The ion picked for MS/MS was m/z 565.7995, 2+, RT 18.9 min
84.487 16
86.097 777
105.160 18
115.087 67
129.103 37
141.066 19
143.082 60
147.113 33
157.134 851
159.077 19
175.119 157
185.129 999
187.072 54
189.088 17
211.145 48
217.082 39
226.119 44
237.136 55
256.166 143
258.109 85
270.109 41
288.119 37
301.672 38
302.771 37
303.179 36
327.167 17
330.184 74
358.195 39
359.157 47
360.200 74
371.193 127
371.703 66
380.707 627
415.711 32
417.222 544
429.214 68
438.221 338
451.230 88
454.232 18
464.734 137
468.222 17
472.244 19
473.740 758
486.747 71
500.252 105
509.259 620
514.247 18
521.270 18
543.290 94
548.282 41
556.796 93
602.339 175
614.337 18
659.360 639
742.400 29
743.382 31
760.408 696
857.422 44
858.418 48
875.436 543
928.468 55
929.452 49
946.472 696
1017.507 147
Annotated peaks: 175.119 = y1 +R; 303.179 = y2 +Q; 360.200 = y3 +G; 417.222 = y4 +G; 602.339 = y5 +K(cam); 301.672 = y5 2+; 659.360 = y6 +G; 330.184 = y6 2+; 760.408 = y7 +T; 380.707 = y7 2+; 875.436 = y8 +D; 438.221 = y8 2+; 946.472 = y9 +A; 473.740 = y9 2+; 1017.507 = y10 +A; 509.259 = y10 2+; 185.129 = b2 +LA; 256.166 = b3 +A; 371.193 = b4 +D; 472.244 = b5 +T; 742.400 = y7-H2O; 743.382 = y7-NH3; 371.703 = y7-H2O 2+; 857.422 = y8-H2O; 429.214 = y8-H2O 2+; 928.468 = y9-H2O; 929.452 = y9-NH3; 464.734 = y9-H2O 2+; 500.252 = y10-H2O 2+; 454.232 = b5-H2O; 157.134 = a2; 556.796 = precursor-H2O 2+; 115.087 = AA-CO internal; 141.066 = TG-H2O internal; 143.082 = AA internal; 159.077 = TG internal; 187.072 = AD internal; 189.088 = DT-CO internal; 217.082 = DT internal; 258.109 = AAD internal; 270.109 = ADT-H2O internal; 288.119 = ADT internal; 359.157 = AADT internal; 86.097 = imm. L/I; 858.418 = y8-H2O isotope
Top hit: LAADTGK(cam)GGQR (probable, 90%)
Modifications: carbamidomethylation on K7
Chemical formula: C45H79N17O17
Intensity explained: 93%
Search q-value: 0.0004
Source protein: ADP,ATP carrier protein (sesB, Q26365)
Residues: 156-166
Order not fixed by the main ion series: none

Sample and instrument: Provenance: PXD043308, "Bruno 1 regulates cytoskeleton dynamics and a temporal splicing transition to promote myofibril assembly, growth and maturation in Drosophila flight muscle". Taxonomy: Drosophila melanogaster. Sample conditions: material: flight muscle. Peptides were produced with trypsin as the protease. Instrument used: Q Exactive HF. Fragmentation used: HCD.